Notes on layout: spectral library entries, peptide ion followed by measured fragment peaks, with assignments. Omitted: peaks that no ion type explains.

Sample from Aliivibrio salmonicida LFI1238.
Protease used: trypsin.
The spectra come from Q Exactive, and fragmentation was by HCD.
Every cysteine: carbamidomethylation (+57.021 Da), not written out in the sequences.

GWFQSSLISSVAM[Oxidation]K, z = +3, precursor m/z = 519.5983
120.0809|1.00[F immonium] 129.1023|0.69[y1-18] 130.0863|0.13[y1-17] 147.1127|0.27[y1] 159.0915|0.25[W immonium] 216.1130|0.61[a2] 230.1497|0.21[y2-64] 244.1078|0.74[b2]
256.1288|0.15[internal-SSV-18] 274.1395|0.11[internal-SSV] 294.1477|0.31[y2] 301.1868|0.28[y3-64] 345.1768|0.14[internal-SSVA] 363.1652|0.10[internal-FQS] 365.1850|0.46[y3] 391.1765|0.09[b3]
400.2551|0.13[y4-64] 464.2534|0.22[y4] 487.2870|0.24[y5-64] 551.2859|0.23[y5] 574.3193|0.73[y6-64] 638.3172|0.81[y6] 687.4030|0.17[y7-64] 751.4006|0.15[y7]
788.3719|0.08[b7-18]
Probability correct: 99%

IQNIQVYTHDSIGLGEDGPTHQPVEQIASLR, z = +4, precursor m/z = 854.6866
239.1135|0.04[internal-TH] 242.1496|0.54[b2] 243.1085|0.11[internal-QN] 253.0927|0.06[internal-HD] 266.1244|0.06[internal-HQ] 288.2025|0.07[y2] 339.1660|0.14[b3-17] 356.1924|0.49[b3]
375.2348|0.06[y3] 441.2816|0.05[a4] 446.2718|0.12[y4] 455.2608|0.09[internal-NIQV] 469.2767|0.06[b4] 517.2040|0.04[internal-YTHD] 559.3563|0.06[y5] 561.8163|0.04[y10-18^2]
639.3510|0.07[y11^2] 687.4137|0.12[y6] 738.4001|0.05[y13^2] 758.4055|0.04[y14-17^2] 766.9120|0.28[y14^2] 816.4596|0.10[y7] 819.4104|0.04[y23^3] 824.4278|0.05[y15^2]
824.9253|0.07[y15^2 13C] 917.4575|0.17[y17^2] 973.9988|0.05[y18^2] 994.0051|0.05[y19-17^2] 1002.5105|0.24[y19^2] 1012.5779|1.00[y9] 1058.8663|0.11[y29^3] 1059.0541|0.04[y20^2]
1102.5671|0.11[y21^2] 1123.6166|0.08[y10-17] 1140.6370|0.23[y10] 1160.0829|0.09[y22^2] 1228.6099|0.11[y23^2] 1277.6949|0.07[y11] 1279.1357|0.08[y24^2] 1360.6674|0.08[y25^2]
1410.2010|0.05[y26^2] 1532.8184|0.10[y14]
Probability correct: 99%

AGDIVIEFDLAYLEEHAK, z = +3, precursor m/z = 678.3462
147.1128|0.20[y1] 200.1393|0.12[y2-18] 201.1233|0.70[y2-17] 218.1499|0.15[y2] 244.0928|1.00[b3] 286.1393|0.14[internal-GDI] 300.1557|0.13[internal-DLA] 328.1863|0.12[internal-DIV]
329.1817|0.53[a4] 342.2016|0.12[internal-VIE] 355.2091|0.27[y3] 357.1765|0.24[b4] 374.1345|0.13[internal-EFD-18] 392.1447|0.11[internal-EFD] 428.2500|0.10[a5] 456.2462|0.12[b5]
484.2514|0.18[y4] 613.2943|0.22[y5] 726.3781|0.28[y6] 889.4412|0.51[y7] 1188.5892|0.19[y10] 1335.6595|0.18[y11] 1464.6976|0.11[y12] 1465.7003|0.13[y12 13C]
Probability correct: 99%